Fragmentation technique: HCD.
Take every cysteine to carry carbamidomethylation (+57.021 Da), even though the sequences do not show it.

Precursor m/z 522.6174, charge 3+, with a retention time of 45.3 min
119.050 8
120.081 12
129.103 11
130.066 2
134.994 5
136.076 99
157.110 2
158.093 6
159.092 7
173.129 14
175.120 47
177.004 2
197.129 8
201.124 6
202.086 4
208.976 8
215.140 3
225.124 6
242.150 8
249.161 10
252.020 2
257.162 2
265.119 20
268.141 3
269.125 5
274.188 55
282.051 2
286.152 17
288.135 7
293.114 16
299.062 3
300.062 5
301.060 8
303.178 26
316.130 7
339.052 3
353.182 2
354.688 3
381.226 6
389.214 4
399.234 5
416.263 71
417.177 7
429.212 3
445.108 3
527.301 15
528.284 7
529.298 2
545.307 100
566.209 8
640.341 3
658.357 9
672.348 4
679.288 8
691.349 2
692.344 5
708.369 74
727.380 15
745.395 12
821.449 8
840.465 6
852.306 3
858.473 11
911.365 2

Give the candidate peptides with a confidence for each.
KTWELSLYELQR (99%)

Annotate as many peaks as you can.
- immonium Y, 136.076
- y1-H2O, 157.110
- y1-NH3, 158.093
- immonium W, 159.092
- int(LS-CO), 173.129
- y1, 175.120
- int(LS), 201.124
- int(LQ), 242.150
- int(YE-CO), 265.119
- y2-NH3, 286.152
- int(TW), 288.135
- int(YE), 293.114
- y2, 303.178
- int(WE), 316.130
- y5²⁺, 354.688
- y3-NH3, 399.234
- y3, 416.263
- int(TWE), 417.177
- int(WEL), 429.212
- y4-NH3, 528.284
- y4, 545.307
- b5-H2O, 640.341
- b5, 658.357
- y5-NH3, 691.349
- y5, 708.369
- b6-H2O, 727.380
- b6, 745.395
- y6, 821.449
- b7-H2O, 840.465
- b7, 858.473

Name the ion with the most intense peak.
Peak m/z 545.307 -> y4: the last 4 residues (ELQR), charge 1+.

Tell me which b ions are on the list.
b5, b6 and b7.

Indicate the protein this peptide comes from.
E3 ubiquitin-protein ligase RING2 (RNF2, Q99496), residues 15 to 26.